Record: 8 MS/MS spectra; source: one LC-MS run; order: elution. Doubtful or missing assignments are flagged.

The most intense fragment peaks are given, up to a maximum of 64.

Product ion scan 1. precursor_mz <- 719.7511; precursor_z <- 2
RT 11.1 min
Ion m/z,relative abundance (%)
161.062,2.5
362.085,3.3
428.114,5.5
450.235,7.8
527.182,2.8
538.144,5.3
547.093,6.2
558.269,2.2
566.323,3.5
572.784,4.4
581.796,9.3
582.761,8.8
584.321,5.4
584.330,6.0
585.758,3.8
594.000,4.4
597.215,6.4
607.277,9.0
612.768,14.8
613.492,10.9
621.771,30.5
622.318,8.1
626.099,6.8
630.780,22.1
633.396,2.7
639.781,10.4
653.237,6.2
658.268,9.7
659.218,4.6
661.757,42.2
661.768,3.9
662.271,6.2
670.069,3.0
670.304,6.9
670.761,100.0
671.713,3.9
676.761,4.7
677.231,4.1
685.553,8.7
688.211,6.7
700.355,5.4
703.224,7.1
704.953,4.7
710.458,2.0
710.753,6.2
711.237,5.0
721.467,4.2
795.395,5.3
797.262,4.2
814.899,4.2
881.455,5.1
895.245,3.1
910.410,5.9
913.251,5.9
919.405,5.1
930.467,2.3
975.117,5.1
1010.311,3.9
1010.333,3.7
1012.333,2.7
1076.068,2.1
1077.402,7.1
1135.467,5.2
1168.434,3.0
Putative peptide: HGS[Phospho]S[Phospho]DISS[Phospho]PRR - 60%; else HGS[Phospho]S[Phospho]DIS[Phospho]SPRR - 5%
These differ only in where the modification sits.
Fragment assignments, taking the likeliest candidate: b3 362.085; y5-H3PO4 584.330; b5-H2O 626.099; b6-H3PO4 659.218; prec-H3PO4 2+ 670.761; prec-H2O 2+ 710.753; prec-NH3 2+ 711.237; y6 795.395; y7 910.410; b8-H3PO4 913.251; b9-H3PO4 1010.311; y8 1077.402

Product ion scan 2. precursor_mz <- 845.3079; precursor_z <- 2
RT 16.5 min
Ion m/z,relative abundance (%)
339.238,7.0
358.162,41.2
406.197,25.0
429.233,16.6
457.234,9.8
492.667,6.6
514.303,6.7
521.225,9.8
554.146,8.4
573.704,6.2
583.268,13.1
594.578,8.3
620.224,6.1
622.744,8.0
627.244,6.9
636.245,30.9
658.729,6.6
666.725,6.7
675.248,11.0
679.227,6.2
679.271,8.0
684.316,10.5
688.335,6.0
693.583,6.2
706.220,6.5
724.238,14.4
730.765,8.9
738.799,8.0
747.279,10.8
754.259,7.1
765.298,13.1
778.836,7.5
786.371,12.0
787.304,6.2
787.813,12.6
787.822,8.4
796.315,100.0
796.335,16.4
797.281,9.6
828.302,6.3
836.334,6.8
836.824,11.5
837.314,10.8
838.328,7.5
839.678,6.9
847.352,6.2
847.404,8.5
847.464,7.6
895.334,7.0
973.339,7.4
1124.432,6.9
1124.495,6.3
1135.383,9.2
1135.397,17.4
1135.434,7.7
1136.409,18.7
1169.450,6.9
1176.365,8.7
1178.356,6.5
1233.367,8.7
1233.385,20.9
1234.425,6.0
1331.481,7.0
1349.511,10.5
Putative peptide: IEDVGS[Phospho]DEEDDSGKD - 99%
Fragment assignments: b3 358.162; y4 406.197; a4 429.233; b4 457.234; y5 521.225; b6-H3PO4 583.268; y6 636.245; y12 2+ 666.725; y13-H3PO4 2+ 675.248; y13 2+ 724.238; y7-H2O 747.279; y7 765.298; prec-H3PO4 2+ 796.315; y11-H3PO4 1135.397; y11-H3PO4 iso1 1136.409; y10 1176.365; y11 1233.385; y13-H3PO4 1349.511

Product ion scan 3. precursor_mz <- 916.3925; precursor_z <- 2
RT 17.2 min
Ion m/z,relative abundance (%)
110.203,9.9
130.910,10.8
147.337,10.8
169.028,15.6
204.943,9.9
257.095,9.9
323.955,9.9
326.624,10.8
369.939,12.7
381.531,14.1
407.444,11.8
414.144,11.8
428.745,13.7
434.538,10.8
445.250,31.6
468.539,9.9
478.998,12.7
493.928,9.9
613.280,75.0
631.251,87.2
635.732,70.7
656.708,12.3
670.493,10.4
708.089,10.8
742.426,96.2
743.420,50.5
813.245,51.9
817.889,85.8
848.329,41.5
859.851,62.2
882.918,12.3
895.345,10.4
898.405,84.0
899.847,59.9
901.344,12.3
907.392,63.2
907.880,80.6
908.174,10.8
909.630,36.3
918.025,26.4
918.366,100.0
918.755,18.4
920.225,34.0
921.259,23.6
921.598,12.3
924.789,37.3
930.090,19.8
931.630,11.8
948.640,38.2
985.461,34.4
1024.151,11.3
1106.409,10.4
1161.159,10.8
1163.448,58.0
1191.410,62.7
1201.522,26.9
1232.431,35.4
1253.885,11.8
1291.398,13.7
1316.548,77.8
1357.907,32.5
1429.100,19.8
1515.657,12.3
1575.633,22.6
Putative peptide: KEEEDESY[Phospho]TPVQAAR - 70%
Fragment assignments: y4 445.250; b5 631.251; b10-H2O 2+ 635.732; y7 742.426; prec-H2O 2+ 907.392; prec-NH3 2+ 907.880; y8 985.461; b9 1191.410; y10 1201.522; y11 1316.548

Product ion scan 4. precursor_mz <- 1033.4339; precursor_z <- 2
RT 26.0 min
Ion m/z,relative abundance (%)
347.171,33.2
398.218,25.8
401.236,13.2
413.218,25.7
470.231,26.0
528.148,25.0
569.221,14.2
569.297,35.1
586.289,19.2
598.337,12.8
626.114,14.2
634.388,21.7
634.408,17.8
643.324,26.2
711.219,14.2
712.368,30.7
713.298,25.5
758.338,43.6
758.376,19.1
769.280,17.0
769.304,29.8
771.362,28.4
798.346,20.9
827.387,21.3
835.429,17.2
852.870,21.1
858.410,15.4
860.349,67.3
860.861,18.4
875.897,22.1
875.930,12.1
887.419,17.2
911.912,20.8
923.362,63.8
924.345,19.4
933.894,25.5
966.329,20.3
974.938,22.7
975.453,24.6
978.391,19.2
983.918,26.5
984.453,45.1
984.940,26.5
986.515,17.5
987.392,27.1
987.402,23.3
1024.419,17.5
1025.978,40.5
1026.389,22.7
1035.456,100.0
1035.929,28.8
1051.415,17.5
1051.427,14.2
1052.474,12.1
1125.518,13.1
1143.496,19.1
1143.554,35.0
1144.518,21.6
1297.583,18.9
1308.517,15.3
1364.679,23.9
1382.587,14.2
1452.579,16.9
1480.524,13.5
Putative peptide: AGAFPAAGDAGEGAPGGGSS[Phospho]PER - 65%; else AGAFPAAGDAGEGAPGGGS[Phospho]SPER - 15%
These differ only in where the modification sits.
Fragment assignments, taking the likeliest candidate: b4 347.171; y4-H3PO4 470.231; b7 586.289; b8 643.324; b9 758.338; y7 769.280; y19 2+ 860.349; y9 923.362; y20 2+ 933.894; prec-H3PO4 2+ 984.453; prec-H2O 2+ 1024.419; y11 1051.415; b14-H2O 1125.518; b14 1143.496; b16 1297.583; y14 1308.517; y16-H3PO4 1382.587

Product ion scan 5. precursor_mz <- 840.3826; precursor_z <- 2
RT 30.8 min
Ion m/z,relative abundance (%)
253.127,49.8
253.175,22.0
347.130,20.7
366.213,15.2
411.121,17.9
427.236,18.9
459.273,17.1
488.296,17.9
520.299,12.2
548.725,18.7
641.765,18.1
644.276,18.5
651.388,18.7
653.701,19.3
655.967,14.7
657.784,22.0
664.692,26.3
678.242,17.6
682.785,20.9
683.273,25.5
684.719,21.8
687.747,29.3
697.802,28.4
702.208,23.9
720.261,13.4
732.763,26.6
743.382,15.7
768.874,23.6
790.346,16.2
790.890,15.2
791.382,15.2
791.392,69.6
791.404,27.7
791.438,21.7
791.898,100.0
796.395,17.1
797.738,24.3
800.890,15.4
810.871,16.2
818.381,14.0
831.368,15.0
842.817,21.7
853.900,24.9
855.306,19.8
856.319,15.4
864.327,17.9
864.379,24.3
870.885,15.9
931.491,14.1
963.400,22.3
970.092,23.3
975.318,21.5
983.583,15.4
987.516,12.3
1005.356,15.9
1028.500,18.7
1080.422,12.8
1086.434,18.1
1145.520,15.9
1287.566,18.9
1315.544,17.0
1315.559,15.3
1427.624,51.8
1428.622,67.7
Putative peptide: KDSLES[Phospho]DSSTAIIPH - 15%; else KDS[Phospho]LESDSSTAIIPH - 10%
These differ only in where the modification sits.
Fragment assignments, taking the likeliest candidate: y2 253.127; y3 366.213; y6 651.388; b12 2+ 657.784; prec-H3PO4 2+ 791.392; prec-H3PO4 2+ iso1 791.898; prec-H2O 2+ 831.368; b7 855.306; b13 1427.624; b13 iso1 1428.622

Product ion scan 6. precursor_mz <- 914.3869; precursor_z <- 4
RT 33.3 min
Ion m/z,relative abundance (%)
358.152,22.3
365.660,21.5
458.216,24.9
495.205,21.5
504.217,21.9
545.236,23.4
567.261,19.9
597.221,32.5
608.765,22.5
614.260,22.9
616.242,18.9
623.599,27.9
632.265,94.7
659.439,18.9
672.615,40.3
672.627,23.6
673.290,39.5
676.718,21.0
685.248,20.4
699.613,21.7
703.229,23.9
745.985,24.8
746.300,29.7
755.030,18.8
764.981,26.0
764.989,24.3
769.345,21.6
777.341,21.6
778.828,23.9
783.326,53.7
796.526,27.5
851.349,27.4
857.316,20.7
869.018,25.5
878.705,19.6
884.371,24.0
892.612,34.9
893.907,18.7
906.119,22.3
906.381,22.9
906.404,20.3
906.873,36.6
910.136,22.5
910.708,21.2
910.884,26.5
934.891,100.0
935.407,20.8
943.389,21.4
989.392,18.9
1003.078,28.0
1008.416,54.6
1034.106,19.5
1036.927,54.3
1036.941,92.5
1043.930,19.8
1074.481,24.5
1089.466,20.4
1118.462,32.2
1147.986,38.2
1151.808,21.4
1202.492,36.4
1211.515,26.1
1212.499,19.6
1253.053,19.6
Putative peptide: QGSGSSQPM[Oxidation]EVQEGYGFGSGDDPY[Phospho]SSAEPHVSGVK at M+1 - 60%
Fragment assignments: internal M[Oxidation]EVQ 504.217; b7-H2O 614.260; y18 3+ 623.599; b7 632.265; y19 3+ 672.615; y21 3+ 745.985; y22 3+ 764.989; y17 2+ 906.381; y18 2+ 934.891; y19 2+ 1008.416; y20 2+ 1036.927; y21 2+ 1118.462; y23-H2O 2+ 1202.492; y23 2+ 1211.515

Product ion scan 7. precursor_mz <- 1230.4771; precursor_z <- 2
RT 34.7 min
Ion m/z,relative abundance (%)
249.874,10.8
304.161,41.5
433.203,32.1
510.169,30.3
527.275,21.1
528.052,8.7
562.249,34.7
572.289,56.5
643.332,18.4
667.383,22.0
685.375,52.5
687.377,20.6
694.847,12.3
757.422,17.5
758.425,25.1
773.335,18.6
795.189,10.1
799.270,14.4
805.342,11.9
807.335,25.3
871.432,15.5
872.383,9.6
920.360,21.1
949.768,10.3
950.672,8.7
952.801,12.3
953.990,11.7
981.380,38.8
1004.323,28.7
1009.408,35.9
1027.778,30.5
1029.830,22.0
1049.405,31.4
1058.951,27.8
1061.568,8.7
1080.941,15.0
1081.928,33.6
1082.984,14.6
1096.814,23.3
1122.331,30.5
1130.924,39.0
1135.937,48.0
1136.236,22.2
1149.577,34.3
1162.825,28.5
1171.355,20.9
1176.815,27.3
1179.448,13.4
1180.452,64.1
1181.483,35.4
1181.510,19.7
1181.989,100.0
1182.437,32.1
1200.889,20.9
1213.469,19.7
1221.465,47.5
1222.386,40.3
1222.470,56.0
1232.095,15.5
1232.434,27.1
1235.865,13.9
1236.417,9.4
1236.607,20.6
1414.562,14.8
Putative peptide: SIEEILADS[Phospho]EDEEDNEEEER - 80%
Fragment assignments: y2 304.161; y3 433.203; y4 562.249; b5 572.289; b6 685.375; y6 805.342; b8 871.432; y7 920.360; y8 1049.405; prec-H3PO4 2+ 1181.483; prec-H2O 2+ 1221.465

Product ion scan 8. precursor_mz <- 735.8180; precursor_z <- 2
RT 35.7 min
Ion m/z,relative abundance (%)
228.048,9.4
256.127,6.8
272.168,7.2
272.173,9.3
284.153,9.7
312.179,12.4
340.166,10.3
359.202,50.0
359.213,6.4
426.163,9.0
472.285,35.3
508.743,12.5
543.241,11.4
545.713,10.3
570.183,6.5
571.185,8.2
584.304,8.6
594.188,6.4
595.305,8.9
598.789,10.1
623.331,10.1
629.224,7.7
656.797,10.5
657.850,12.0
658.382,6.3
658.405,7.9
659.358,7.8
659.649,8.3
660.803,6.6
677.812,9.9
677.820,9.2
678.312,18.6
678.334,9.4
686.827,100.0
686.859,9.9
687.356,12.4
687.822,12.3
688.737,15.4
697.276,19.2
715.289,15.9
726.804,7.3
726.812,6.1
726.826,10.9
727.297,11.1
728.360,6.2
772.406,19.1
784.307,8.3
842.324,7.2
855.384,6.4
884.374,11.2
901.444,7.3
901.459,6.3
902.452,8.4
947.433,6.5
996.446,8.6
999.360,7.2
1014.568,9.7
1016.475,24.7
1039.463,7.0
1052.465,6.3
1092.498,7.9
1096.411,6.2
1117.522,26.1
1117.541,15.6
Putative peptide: S[Phospho]SVTDENWLSPR - 50%; else SS[Phospho]VTDENWLSPR - 50%
These differ only in where the modification sits.
Fragment assignments, taking the likeliest candidate: b3-H3PO4 256.127; y2 272.173; y3 359.202; y4 472.285; y8 2+ 508.743; b5 570.183; prec-H3PO4 2+ 686.827; b7-H3PO4 715.289; prec-H2O 2+ 726.812; prec-NH3 2+ 727.297; y6 772.406; y7 901.459; y8 1016.475; y9 1117.522

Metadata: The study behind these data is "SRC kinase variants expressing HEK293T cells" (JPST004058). The material is from Homo sapiens. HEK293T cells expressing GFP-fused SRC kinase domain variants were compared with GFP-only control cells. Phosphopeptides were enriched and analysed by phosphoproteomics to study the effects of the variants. The sample: strain: HEK293T; material: cell lysate; extract: TiO2 phosphopeptide enrichment. Protein cleavage by trypsin.